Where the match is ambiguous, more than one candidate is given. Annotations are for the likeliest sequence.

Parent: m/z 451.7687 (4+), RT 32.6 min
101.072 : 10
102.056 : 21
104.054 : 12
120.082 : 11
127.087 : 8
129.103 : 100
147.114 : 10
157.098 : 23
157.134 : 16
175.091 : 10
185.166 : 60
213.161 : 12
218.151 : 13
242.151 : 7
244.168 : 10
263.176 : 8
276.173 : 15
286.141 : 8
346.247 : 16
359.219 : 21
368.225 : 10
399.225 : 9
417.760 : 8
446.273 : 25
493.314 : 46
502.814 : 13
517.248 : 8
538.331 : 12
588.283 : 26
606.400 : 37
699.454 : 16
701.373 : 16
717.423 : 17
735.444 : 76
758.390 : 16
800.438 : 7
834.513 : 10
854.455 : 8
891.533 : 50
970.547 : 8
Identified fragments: 101.072 [Q immonium], 102.056 [E immonium], 104.054 [M immonium], 120.082 [F immonium], 129.103 [y1-H2O], 147.114 [y1], 157.098 [int. GV], 185.166 [a2], 213.161 [b2], 218.151 [y2], 242.151 [int. ALG], 276.173 [int. FK], 286.141 [int. GVE], 346.247 [y3], 368.225 [y6++], 399.225 [int. LGVE], 417.760 [y7++], 446.273 [y8++], 493.314 [y4], 502.814 [y9++], 517.248 [int. KEMQ], 538.331 [y10++], 606.400 [y5], 735.444 [y6], 800.438 [b7], 834.513 [y7], 891.533 [y8], 970.547 [b9]
Putative peptide: VIKEMQALGVELFKAK 0.99
Modified residues: none
Molecular formula: C83H142N20O22S
Calculated monoisotopic mass: 1803.0328 Da
Error: +7.1 ppm
Bond coverage: 11 of 15
Observed mass: 1803.046 Da

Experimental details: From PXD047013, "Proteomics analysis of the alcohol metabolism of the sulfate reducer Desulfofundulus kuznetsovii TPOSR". Sample: Desulfofundulus sp. TPOSR. For digestion, trypsin was used. The measurements used Orbitrap Exploris 480 as the mass spectrometer and HCD for fragmentation.